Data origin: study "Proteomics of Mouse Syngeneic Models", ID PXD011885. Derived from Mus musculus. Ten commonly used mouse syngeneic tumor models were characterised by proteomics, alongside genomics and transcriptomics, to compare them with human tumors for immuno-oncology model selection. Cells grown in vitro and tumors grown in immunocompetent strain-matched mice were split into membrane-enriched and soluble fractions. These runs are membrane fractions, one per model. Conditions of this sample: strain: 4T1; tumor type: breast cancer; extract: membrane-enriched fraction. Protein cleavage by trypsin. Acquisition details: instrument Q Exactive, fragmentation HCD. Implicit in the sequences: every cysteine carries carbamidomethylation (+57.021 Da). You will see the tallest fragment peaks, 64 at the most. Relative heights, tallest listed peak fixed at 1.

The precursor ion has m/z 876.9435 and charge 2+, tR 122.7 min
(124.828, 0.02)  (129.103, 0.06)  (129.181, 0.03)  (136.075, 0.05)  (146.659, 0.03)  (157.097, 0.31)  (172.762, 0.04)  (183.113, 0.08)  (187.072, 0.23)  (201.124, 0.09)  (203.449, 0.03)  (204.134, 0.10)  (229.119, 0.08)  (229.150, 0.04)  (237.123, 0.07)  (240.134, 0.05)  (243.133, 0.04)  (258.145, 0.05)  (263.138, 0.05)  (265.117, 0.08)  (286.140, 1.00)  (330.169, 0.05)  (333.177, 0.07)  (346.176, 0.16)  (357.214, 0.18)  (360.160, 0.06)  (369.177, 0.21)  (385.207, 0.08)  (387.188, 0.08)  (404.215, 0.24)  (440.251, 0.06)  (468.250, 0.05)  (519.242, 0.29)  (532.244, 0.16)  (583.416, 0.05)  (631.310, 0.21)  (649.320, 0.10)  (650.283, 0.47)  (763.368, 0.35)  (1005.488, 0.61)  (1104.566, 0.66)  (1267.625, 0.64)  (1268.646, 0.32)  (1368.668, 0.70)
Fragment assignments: 204.134 (y2); 333.177 (y3); 404.215 (y4); 519.242 (y5); 650.283 (y6); 763.368 (y7); 1005.488 (y9); 1104.566 (y10); 1267.625 (y11); 1368.668 (y12); 157.097 (b2); 286.140 (b3); 385.207 (b4); 649.320 (b6); 387.188 (y4-NH3); 468.250 (b5-H2O); 631.310 (b6-H2O); 129.103 (a2); 258.145 (a3); 357.214 (a4); 183.113 (int(VT-H2O)); 187.072 (int(GE)); 201.124 (int(VT)); 229.119 (int(EV)); 237.123 (int(TY-CO)); 243.133 (int(EL)); 263.138 (int(YV)); 265.117 (int(TY)); 330.169 (int(EVT)); 360.160 (int(LMD)); 136.075 (Y immonium)
Rank 1: VGEVTYVELLMDAEGK (confidence 99%)
Modifications: none
Calculated monoisotopic mass: 1751.8652 Da
Matched intensity: 86%
Bond coverage: 12 of 15
Taxon: Mus musculus
Order not shown by the fragments: V1-G2, E8-L9, G15-K16